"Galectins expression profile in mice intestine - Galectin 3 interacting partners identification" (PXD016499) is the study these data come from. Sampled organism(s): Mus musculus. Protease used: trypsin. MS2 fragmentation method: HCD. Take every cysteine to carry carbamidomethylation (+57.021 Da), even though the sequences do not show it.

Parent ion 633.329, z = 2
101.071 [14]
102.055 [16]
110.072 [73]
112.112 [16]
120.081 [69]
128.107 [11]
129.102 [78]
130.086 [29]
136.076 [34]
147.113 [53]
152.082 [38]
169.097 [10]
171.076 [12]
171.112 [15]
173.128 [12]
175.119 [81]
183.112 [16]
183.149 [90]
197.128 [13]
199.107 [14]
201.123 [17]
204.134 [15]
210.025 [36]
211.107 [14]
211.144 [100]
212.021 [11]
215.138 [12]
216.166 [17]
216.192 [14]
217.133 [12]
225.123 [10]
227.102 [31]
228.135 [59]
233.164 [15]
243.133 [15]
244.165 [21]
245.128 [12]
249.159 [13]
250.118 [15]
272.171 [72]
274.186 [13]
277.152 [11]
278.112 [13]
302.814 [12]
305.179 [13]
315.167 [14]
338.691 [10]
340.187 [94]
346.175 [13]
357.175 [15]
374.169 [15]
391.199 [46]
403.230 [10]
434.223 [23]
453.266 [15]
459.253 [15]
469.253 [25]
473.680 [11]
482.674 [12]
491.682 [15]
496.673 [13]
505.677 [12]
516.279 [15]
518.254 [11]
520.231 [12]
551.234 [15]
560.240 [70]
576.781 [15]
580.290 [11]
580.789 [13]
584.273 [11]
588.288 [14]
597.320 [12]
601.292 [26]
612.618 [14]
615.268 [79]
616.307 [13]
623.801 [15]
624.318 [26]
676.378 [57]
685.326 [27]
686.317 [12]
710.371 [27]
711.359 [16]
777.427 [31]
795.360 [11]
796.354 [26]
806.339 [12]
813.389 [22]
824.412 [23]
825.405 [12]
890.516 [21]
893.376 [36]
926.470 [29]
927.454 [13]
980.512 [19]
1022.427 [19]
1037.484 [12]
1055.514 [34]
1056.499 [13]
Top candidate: (+26)-LAELQTDHQGK
Posterior probability: 70%
Not ruled out: another sequence or form - 30%
Neutral mass: 1264.643 Da
What each peak is: y1 147.113, y2 204.134, y4 469.253, y5 584.273, y6 685.326, y7 813.389, y8 926.470, y9 1055.514, b2 211.144, b3 340.187, b4 453.266, y1-H2O 129.102, y1-NH3 130.086, y3-NH3 315.167, y7-H2O 795.360, y7-NH3 796.354, y9-H2O 1037.484, a1 112.112, a2 183.149, prec-H2O++ 624.318, immonium Q 101.071, immonium E 102.055, immonium H 110.072